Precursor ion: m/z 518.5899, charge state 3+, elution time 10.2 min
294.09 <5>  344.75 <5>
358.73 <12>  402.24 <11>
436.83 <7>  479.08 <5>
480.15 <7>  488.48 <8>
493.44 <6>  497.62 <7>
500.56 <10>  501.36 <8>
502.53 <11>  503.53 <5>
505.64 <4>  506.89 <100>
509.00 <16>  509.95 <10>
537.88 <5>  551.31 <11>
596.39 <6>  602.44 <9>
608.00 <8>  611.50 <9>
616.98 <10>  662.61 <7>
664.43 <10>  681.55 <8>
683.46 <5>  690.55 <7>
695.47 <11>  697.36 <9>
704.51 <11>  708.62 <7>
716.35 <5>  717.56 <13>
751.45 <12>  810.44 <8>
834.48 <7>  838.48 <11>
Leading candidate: C[Propionamide]FKEHSSLAFWK, 0.90
Mods: propionamide on C1
Elemental formula: C73H104N18O18S
Theoretical neutral mass: 1552.7497 Da
Share of listed intensity explained: 41%
From protein: Beta-2-glycoprotein 1 (APOH, P02749)
Position in protein: 325-336
Neutral mass: 1552.748 Da
Order not fixed by the main ion series: K3-E4
Assigned peaks:
294.09 <5>(a2+)  344.75 <5>(?)
358.73 <12>(b5++)  402.24 <11>(b6++)
436.83 <7>(?)  479.08 <5>(?)
480.15 <7>(y3+)  488.48 <8>(y8++)
493.44 <6>(?)  497.62 <7>(?)
500.56 <10>(?)  501.36 <8>(?)
502.53 <11>(b8++)  503.53 <5>(?)
505.64 <4>(?)  506.89 <100>(?)
509.00 <16>(?)  509.95 <10>(?)
537.88 <5>(b9++)  551.31 <11>(y4+)
596.39 <6>(?)  602.44 <9>(b10-H2O++)
608.00 <8>(y10-H2O++)  611.50 <9>(b10++)
616.98 <10>(y10++)  662.61 <7>(?)
664.43 <10>(y5+)  681.55 <8>(?)
683.46 <5>(?)  690.55 <7>(y11++)
695.47 <11>(b11-H2O++)  697.36 <9>(?)
704.51 <11>(b11++)  708.62 <7>(?)
716.35 <5>(b5+)  717.56 <13>(?)
751.45 <12>(y6+)  810.44 <8>(?)
834.48 <7>(?)  838.48 <11>(y7+)

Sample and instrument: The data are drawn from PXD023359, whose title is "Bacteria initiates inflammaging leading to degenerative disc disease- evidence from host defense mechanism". Species sampled: Homo sapiens. Recorded for this sample: clinical group: herniated disc. The sample was digested using trypsin. MS/MS on LTQ Orbitrap Velos, fragmentation by CID. Low-resolution MS/MS; allow 0.5 m/z on fragment masses.